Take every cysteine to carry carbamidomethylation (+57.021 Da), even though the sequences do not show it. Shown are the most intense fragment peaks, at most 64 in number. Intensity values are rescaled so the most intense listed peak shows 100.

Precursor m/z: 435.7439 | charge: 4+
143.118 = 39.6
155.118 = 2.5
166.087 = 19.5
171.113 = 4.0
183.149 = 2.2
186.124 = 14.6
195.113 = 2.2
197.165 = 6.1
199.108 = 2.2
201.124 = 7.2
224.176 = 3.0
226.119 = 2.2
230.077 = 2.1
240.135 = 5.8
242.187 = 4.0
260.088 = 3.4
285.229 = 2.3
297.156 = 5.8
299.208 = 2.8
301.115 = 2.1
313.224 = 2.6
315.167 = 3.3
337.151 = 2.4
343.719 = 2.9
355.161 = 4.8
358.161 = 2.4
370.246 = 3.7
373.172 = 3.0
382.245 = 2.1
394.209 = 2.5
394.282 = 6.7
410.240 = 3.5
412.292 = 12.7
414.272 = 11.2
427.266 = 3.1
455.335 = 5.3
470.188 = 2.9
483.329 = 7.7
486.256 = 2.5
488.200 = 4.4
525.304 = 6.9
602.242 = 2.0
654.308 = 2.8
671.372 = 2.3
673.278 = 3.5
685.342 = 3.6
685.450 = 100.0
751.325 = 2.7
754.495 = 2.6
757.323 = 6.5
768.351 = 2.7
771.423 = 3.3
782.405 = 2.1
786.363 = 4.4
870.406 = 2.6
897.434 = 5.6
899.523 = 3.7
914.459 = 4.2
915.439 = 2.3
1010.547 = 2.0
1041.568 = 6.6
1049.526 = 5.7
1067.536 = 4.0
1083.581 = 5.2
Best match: GIKLANDEKDLEGKPL, 0.90
PTMs: none; Molecular formula: C76H130N20O26; Monoisotopic mass: 1738.9465 Da; Error: -0.0 ppm; Matched intensity: 35%; Backbone bonds with an ion: 7 of 15; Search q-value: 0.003; From protein: Elongation factor 2 (eef-2, P29691); Residues: 314-329; Species: Caenorhabditis elegans; Measured neutral mass: 1738.946 Da; Order not fixed by the main ion series: G1-I2, N6-E8, D10-E12, G13-L16
Peak identities: 143.118 a2, 171.113 b2, 297.156 int EGK-H2O, 299.208 b3, 301.115 int AND, 313.224 int KLA, 315.167 int EGK, 355.161 int DEK-H2O, 358.161 int DLE, 373.172 int DEK, 394.282 b4-H2O, 412.292 b4, 414.272 y4, 427.266 int KLAN, 455.335 a5, 483.329 b5, 486.256 int EKDL, 488.200 int DEKD, 525.304 y5-H2O, 771.423 y7, 899.523 y8, 1010.547 y9-H2O, 1067.536 b10-NH3

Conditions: The sample comes from Caenorhabditis elegans. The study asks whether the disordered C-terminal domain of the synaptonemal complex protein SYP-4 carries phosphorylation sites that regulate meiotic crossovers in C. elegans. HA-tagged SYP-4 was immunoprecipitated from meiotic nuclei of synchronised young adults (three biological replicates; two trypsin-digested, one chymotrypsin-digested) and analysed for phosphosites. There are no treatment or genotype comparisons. Meiotic nuclei isolated from young adults; anti-HA immunoprecipitation of SYP-4::HA, SDS-PAGE, in-gel trypsin or chymotrypsin digestion; nanoLC C18 (HSS T3) coupled to Orbitrap Fusion Lumos, positive mode, data-dependent MS/MS; Mascot search with phospho (STY). The sample: strain: syp-4::ha(ie29); gfp::cosa-1(meIs8); genotype: HA-tagged SYP-4, GFP-tagged COSA-1; material: meiotic nuclei from germline; time: young adult (48 hours after L1); medium: peptone-enriched nematode growth medium with E. coli OP50; treatment: bait: anti-HA antibody (SYP-4::HA); extract: anti-HA immunoprecipitation, in-gel digestion. The peptides result from digestion with chymotrypsin.